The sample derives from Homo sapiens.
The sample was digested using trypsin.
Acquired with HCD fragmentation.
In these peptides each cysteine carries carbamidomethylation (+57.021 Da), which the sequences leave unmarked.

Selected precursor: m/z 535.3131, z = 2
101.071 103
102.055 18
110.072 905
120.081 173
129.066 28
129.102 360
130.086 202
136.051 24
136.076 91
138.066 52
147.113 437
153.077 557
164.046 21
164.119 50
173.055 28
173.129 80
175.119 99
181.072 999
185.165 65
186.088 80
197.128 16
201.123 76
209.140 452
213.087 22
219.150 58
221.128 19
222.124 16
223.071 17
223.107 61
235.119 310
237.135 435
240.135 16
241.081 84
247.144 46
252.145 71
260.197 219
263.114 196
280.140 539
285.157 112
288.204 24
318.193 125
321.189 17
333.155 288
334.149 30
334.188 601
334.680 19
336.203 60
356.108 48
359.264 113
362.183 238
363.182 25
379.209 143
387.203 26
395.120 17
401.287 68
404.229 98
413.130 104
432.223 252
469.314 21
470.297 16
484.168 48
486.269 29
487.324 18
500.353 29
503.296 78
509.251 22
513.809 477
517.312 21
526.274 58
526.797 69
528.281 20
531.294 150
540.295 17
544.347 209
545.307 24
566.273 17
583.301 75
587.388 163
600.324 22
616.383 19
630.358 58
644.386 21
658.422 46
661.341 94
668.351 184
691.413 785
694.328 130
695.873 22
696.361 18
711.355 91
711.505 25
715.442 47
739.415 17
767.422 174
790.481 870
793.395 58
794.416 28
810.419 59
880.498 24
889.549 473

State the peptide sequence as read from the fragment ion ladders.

At charge 2+, a precursor m/z of 535.3131 gives a neutral mass of 1068.612 Da.

Series: y; read from: C-terminus; start: water plus a proton (19.018):
y1 147.113: +128.095 = K
y2 260.197: +113.084 = L/I
y3 359.264: +99.067 = V
y4 487.324: +128.060 = Q
y5 544.347: +57.023 = G
y6 691.413: +147.066 = F
y7 790.481: +99.068 = V
y8 889.549: +99.068 = V
From the end of the y ladder to the whole peptide (MH+): 180.07 = H with the terminal +43.01

From the N-terminus, the b series, with one proton (1.007) as its origin:
b1 181.072: +180.065 = H with the terminal +43.01
b2 280.140: +99.068 = V
b3 379.209: +99.069 = V
b4 526.274: +147.065 = F
b5 583.301: +57.027 = G
b6 711.355: +128.054 = Q
b7 810.419: +99.064 = V
Delta (MH+ - H2O - last b): 241.19 = a gap that fits K + L/I (order open)

The spectrum is assigned to [+43.0058]-HVVFGQVIK, calculated mass 1068.608 Da. These steps cannot tell L from I.

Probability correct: 0.99
Annotation: 101.07: immonium Q | 110.07: immonium H | 120.08: immonium F | 129.10: y_1-H2O | 130.09: y_1-NH3 | 147.11: y_1 | 153.08: a_1 | 181.07: b_1 | 186.09: int. GQ | 219.15: int. VF-CO | 247.14: int. VF | 252.15: a_2 | 260.20: y_2 | 280.14: b_2 | 285.16: int. GQV | 333.16: int. FGQ | 359.26: y_3 | 379.21: b_3 | 432.22: int. VFGQ | 469.31: y_4-H2O | 470.30: y_4-NH3 | 487.32: y_4 | 526.27: b_4 | 526.80: parent-NH3 2+ | 544.35: y_5 | 583.30: b_5 | 691.41: y_6 | 694.33: b_6-NH3 | 711.36: b_6 | 790.48: y_7 | 793.40: b_7-NH3 | 810.42: b_7 | 889.55: y_8